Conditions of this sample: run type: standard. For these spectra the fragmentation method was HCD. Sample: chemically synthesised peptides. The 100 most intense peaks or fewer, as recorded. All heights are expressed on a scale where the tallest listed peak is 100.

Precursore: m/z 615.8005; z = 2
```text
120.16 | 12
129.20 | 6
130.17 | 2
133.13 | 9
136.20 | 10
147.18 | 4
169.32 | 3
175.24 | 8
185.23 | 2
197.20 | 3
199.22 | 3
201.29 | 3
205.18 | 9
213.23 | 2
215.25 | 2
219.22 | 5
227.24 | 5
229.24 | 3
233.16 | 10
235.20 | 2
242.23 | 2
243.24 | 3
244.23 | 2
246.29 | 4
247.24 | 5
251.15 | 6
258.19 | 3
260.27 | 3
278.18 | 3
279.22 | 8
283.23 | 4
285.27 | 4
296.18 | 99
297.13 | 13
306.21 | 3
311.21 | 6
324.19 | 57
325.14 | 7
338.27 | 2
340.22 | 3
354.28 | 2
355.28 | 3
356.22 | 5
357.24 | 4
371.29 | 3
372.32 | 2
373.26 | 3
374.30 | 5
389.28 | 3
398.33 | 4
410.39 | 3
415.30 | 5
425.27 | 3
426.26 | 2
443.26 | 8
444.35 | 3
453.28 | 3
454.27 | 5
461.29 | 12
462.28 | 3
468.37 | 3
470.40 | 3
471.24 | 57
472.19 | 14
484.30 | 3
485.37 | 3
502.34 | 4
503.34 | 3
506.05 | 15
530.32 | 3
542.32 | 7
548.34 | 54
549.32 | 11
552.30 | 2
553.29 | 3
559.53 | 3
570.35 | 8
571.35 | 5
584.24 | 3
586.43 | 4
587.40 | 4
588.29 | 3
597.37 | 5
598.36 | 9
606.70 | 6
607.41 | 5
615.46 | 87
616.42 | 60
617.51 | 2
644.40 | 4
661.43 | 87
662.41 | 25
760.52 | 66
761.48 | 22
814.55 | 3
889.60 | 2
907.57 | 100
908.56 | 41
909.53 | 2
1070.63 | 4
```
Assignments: none made
Best match: C(+57.02)YFVLSSQAR
Confidence: uncertain
Next best: n/a